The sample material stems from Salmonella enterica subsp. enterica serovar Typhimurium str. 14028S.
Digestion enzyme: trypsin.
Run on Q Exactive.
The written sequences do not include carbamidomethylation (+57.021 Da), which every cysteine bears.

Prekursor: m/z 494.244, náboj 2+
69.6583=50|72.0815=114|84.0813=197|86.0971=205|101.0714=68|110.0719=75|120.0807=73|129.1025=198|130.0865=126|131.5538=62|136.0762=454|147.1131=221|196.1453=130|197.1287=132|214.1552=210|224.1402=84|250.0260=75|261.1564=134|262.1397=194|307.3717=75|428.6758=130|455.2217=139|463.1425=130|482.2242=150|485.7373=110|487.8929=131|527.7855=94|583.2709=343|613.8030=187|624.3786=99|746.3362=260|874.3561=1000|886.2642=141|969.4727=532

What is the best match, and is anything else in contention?
QLYTGYDK
Confidence: secure
Not ruled out: nothing close

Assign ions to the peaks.
147.1131  y1
262.1397  y2
482.2242  y4
583.2709  y5
746.3362  y6
129.1025  y1-18
130.0865  y1-17
224.1402  b2-18
101.0714  a1
214.1552  a2
84.0813  immonium K-17
86.0971  immonium L/I
136.0762  immonium Y